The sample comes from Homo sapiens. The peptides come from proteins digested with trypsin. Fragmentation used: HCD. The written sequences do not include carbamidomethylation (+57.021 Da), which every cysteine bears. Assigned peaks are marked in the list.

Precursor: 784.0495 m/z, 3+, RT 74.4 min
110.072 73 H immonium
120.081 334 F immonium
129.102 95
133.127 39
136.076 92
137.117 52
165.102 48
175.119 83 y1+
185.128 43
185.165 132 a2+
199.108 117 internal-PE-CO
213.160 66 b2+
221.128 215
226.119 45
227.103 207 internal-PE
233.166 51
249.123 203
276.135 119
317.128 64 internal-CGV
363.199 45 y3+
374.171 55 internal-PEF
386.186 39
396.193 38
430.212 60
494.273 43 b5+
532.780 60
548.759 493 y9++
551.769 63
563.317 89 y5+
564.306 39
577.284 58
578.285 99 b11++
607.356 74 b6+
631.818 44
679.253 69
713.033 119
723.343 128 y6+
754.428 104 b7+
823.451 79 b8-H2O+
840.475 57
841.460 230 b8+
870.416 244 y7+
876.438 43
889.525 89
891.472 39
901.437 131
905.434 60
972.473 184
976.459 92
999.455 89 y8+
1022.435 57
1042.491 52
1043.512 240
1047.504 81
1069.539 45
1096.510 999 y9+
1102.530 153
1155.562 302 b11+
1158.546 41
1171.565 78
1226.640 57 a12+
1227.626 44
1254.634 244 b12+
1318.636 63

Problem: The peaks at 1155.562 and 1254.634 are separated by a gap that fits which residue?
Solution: The spacing of 99.072 matches valine (V), whose residue mass is 99.068.

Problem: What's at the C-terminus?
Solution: R, that is, arginine.

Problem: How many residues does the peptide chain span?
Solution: Length: 21 residues.

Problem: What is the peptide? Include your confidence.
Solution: VLGSHLFSPCGVPEFCSISTR
ID confidence: 99%

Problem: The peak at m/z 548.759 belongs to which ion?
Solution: m/z 548.759 is y9++: the last 9 residues (PEFCSISTR), charge 2+.